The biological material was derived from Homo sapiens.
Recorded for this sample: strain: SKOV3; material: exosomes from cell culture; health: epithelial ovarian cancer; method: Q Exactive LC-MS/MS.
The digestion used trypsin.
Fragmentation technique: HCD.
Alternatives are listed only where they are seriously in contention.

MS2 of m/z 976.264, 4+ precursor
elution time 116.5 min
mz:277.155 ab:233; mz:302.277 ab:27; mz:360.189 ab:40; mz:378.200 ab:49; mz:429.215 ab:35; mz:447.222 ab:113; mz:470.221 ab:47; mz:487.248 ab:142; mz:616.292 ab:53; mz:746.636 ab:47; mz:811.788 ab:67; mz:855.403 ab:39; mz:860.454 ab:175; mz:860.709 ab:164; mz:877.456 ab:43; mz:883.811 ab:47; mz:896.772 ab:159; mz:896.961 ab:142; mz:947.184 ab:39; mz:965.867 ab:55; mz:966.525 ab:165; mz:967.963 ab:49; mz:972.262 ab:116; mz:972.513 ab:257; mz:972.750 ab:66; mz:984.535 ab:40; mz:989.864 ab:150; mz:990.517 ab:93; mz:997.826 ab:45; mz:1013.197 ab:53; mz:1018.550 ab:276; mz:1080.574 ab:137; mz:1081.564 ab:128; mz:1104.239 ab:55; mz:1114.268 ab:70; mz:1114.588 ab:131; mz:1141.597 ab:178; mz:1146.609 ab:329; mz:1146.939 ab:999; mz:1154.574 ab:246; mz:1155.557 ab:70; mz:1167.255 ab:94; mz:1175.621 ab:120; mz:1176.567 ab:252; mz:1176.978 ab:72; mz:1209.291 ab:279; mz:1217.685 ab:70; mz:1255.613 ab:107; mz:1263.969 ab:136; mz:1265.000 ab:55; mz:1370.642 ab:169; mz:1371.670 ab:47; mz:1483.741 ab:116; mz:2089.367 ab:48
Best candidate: IYTSPTWSAFVTDSSWSARKSQLVYQSRRGPLVK (prob. 90%)
Chemical formula: C177H273N49O51
Neutral mass: 3901.027 Da
Order not shown by the fragments: I1-Y2, S8-A9, F10-V11, T12-D13, S14-K34
Ions assigned:
  811.788 y21+++
  883.811 y23+++
  965.867 y25+++
  1018.550 y27+++
  1080.574 y28+++
  1114.268 y29+++
  1146.609 y30+++
  1175.621 y31+++
  1209.291 y32+++
  277.155 b2
  378.200 b3
  360.189 b3-H2O
  447.222 b4-H2O
  1146.939 y30+++ iso1